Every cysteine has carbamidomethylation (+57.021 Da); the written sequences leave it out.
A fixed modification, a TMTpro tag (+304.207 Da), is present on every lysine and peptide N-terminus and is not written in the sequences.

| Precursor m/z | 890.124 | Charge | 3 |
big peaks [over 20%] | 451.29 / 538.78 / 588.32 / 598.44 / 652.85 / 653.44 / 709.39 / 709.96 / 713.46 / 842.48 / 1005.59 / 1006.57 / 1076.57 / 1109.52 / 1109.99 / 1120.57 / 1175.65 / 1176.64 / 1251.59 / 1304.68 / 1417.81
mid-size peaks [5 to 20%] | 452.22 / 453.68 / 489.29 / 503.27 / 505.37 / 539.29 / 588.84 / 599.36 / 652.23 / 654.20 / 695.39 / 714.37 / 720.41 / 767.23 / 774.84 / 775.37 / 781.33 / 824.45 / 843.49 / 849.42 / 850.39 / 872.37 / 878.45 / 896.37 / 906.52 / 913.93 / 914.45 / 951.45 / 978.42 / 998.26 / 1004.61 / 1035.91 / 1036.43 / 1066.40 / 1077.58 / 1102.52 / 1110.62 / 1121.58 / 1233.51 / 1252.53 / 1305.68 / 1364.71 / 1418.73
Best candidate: SLSQEGVAVEIMDYEDFK, very strong, 99%
Elemental formula: C106[13C]14H188N22[15N]4O39S
Theoretical neutral mass: 2667.3599 Da
Share of listed intensity explained: 78%
Bond coverage: 13 of 17
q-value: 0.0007
Species: Homo sapiens
Measured neutral mass: 2667.350 Da
Order taken from the database: S1-L2, S3-Q4, V7-A8, D13-Y14
Annotated peaks:
* 451.29 = y1
* 598.44 = y2
* 713.46 = y3
* 842.48 = y4
* 1120.57 = y6
* 1251.59 = y7
* 1364.71 = y8
* 505.37 = b2
* 720.41 = b4
* 849.42 = b5
* 906.52 = b6
* 453.68 = b6²⁺
* 1076.57 = b8
* 538.78 = b8²⁺
* 1175.65 = b9
* 588.32 = b9²⁺
* 1304.68 = b10
* 652.85 = b10²⁺
* 1417.81 = b11
* 709.39 = b11²⁺
* 774.84 = b12²⁺
* 913.93 = b14²⁺
* 978.42 = b15²⁺
* 1035.91 = b16²⁺
* 1109.52 = b17²⁺
* 695.39 = y3-H2O
* 824.45 = y4-H2O
* 1102.52 = y6-H2O
* 1233.51 = y7-H2O
* 503.27 = y5²⁺ or b7²⁺
* 1005.59 = b7 or y5
* 452.22 = y1 isotope
* 599.36 = y2 isotope
* 714.37 = y3 isotope
* 843.49 = y4 isotope
* 850.39 = b5 isotope
* 1077.58 = b8 isotope
* 1121.58 = y6 isotope
* 1176.64 = b9 isotope
* 1252.53 = y7 isotope
* 1305.68 = b10 isotope
* 1418.73 = b11 isotope

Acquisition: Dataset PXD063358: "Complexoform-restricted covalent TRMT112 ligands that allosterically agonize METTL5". The sample was sourced from Homo sapiens. Recorded for this sample: strain: Ramos; material: cells; extract: streptavidin enrichment of probe-labelled proteins (protein-directed ABPP); method: TMT multiplex, MS3, Orbitrap; multiplexed conditions: DMSO or competitors FWG-1A, FWG-1B, FWG-2A, FWG-2B (50 µM, 3 h) followed by alkyne probes FWG-3A, FWG-3B, FWG-4A, FWG-4B (10 µM, 1 h); fraction: 06. The digesting enzyme was trypsin. Ions fragmented via CID. Fragment masses are of low resolution, good to about 0.5 m/z.